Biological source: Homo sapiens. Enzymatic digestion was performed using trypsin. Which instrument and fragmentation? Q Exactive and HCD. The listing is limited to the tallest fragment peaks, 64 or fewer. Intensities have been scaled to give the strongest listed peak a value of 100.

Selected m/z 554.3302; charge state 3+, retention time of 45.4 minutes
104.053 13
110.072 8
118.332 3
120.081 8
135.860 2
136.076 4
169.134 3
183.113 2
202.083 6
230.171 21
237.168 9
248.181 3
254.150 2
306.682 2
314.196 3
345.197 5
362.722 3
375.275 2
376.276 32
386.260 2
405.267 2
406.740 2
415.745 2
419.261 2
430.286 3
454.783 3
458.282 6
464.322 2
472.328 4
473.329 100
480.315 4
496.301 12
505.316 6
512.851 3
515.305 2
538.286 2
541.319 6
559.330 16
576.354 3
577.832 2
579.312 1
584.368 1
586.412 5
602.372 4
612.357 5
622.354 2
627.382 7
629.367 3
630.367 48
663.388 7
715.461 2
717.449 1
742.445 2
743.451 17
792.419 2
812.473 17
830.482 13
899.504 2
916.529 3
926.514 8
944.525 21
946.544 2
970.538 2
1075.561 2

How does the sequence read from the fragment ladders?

Charge 3+ and m/z 554.3302 put the neutral mass of the precursor at 1659.969 Da.

y series | from C-terminus | start H2O + H+ (19.018):
y1 376.276: +357.258 = K(+229.16)
y2 473.329: +97.053 = P
y3 586.412: +113.083 = L/I
y4 717.449: +131.037 = M
From: last y ion; to: whole peptide (MH+); difference: 943.53 = residues left unassigned

For the b series, read from the N-terminus and start from a proton (1.007):
b1 345.197: +344.190 = D with the terminal +229.16
b2 458.282: +113.085 = L/I
b3 559.330: +101.048 = T
b4 630.367: +71.037 = A
b5 743.451: +113.084 = L/I
b6 830.482: +87.031 = S
b7 944.525: +114.043 = N
b8 1075.561: +131.036 = M
Whole peptide (MH+, less water) minus the last b ion: 567.40 = residues left unassigned

Assigned peptide (tmt)-DLTALSNMLPK(tmt), theoretical mass 1659.964 Da. The steps do not tell L from I, so the letters chosen there are not shown by the ladders.

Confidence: 99%
Identified fragments:
| m/z | ion |
|---|---|
| 104.05 | M immonium |
| 202.08 | internal SN |
| 230.17 | cleaved tag |
| 237.17 | y2++ |
| 345.20 | b1+ |
| 376.28 | y1+ |
| 430.29 | a2+ |
| 458.28 | b2+ |
| 473.33 | y2+ |
| 541.32 | b3-H2O+ |
| 559.33 | b3+ |
| 586.41 | y3+ |
| 602.37 | a4+ |
| 612.36 | b4-H2O+ |
| 630.37 | b4+ |
| 715.46 | a5+ |
| 717.45 | y4+ |
| 743.45 | b5+ |
| 812.47 | b6-H2O+ |
| 830.48 | b6+ |
| 916.53 | a7+ |
| 926.51 | b7-H2O+ |
| 944.53 | b7+ |
| 1075.56 | b8+ |